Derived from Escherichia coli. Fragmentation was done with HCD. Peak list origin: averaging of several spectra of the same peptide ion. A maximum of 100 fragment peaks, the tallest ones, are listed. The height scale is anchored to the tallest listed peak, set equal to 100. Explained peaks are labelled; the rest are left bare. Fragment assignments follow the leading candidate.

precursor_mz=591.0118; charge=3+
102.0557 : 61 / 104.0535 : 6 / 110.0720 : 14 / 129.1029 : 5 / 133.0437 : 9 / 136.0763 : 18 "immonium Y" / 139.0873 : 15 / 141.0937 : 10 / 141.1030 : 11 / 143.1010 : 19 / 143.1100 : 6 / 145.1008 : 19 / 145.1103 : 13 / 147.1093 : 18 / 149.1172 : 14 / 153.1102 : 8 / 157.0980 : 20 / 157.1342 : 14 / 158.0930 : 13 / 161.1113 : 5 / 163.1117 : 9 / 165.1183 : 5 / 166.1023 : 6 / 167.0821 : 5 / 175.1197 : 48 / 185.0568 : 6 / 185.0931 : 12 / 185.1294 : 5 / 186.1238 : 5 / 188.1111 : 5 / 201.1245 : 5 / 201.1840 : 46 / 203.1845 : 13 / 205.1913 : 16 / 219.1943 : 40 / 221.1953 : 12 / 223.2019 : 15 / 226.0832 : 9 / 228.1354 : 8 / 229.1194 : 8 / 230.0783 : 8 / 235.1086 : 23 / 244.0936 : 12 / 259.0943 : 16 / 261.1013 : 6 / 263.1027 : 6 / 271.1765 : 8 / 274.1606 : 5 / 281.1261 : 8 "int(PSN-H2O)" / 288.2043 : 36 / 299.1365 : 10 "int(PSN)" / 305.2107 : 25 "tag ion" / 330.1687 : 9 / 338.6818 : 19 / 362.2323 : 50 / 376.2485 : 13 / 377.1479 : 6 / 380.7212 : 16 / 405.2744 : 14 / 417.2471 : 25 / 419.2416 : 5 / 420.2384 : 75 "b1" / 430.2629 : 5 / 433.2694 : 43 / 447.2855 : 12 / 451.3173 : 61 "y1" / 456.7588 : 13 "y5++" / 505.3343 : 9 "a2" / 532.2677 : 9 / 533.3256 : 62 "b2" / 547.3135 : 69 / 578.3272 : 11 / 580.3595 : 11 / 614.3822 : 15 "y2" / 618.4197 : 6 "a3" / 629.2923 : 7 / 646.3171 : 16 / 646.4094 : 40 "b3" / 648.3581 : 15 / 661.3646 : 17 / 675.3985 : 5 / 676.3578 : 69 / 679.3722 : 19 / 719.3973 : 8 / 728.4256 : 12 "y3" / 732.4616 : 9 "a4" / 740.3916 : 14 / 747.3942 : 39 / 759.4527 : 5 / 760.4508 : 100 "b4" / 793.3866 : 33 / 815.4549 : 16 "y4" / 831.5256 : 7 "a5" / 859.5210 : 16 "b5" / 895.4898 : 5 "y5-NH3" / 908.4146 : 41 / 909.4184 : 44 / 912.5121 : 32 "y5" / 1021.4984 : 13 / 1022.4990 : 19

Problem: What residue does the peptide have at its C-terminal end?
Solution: Lysine [K].

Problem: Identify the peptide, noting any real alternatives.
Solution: [iTRAQ8plex]-DLLNVPSNYK[iTRAQ8plex]
Posterior probability: 99%
Could also be: nothing close

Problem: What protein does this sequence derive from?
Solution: Phosphoserine aminotransferase (serC, P23721), residues 59 to 68.

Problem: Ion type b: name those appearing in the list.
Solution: b1, b2, b3, b4 and b5.

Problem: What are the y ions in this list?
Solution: y1, y2, y3, y4 and y5.

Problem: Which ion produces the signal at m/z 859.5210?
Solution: The ion observed at m/z 859.5210 is b5. It represents the first 5 residues (DLLNV), charge 1+.